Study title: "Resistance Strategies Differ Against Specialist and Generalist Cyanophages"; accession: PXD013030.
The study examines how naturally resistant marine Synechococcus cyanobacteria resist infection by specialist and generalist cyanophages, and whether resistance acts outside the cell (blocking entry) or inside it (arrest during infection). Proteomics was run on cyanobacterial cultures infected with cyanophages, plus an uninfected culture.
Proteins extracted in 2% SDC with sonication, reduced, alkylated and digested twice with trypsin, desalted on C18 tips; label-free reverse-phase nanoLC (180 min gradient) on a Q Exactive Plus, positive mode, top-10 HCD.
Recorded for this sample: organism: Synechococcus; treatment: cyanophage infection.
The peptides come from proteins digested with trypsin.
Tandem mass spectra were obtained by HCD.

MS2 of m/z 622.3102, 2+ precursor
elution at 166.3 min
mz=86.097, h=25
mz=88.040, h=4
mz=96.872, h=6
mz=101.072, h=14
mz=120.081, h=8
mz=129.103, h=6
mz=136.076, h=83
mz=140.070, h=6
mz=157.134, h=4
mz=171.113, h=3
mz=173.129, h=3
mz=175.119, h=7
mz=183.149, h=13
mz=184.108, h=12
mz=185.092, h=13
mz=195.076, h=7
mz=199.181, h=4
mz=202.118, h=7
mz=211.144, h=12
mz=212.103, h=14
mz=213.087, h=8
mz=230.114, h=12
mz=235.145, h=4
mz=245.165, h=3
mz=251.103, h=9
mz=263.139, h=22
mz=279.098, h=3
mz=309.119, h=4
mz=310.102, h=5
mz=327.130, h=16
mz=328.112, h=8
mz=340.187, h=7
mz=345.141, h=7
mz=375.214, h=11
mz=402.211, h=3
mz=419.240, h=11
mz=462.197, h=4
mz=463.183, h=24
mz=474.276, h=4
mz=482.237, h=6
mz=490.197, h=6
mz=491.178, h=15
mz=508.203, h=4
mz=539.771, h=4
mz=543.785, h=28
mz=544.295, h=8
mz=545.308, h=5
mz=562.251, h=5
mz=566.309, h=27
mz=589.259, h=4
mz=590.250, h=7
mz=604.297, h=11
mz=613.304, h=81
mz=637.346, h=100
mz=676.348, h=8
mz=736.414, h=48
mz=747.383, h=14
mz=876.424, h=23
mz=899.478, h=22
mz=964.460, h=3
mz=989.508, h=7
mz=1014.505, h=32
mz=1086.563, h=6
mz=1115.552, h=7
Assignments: 263.139 y2 +PF; 419.240 y3 +R; 566.309 y4 +F; 637.346 y5 +A; 736.414 y6 +V; 899.478 y7 +Y; 1014.505 y8 +D; 1115.552 y9 +T; 230.114 b2 +QT; 345.141 b3 +D; 508.203 b4 +Y; 539.771 b9++; 402.211 y3-NH3; 212.103 b2-H2O; 213.087 b2-NH3; 327.130 b3-H2O; 328.112 b3-NH3; 490.197 b4-H2O; 491.178 b4-NH3; 589.259 b5-H2O; 590.250 b5-NH3; 964.460 b8-NH3; 482.237 b8-H2O++; 101.072 a1; 202.118 a2; 613.304 parent-H2O++; 171.113 int(VA); 251.103 int(DY-CO); 279.098 int(DY); 375.214 int(AFR); 88.040 D immonium; 120.081 F immonium; 136.076 Y immonium
ID: QTDYVAFRPF (99%)
Matched intensity: 68%; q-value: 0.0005; Neutral mass: 1242.606 Da; Termini: one end was not made by the enzyme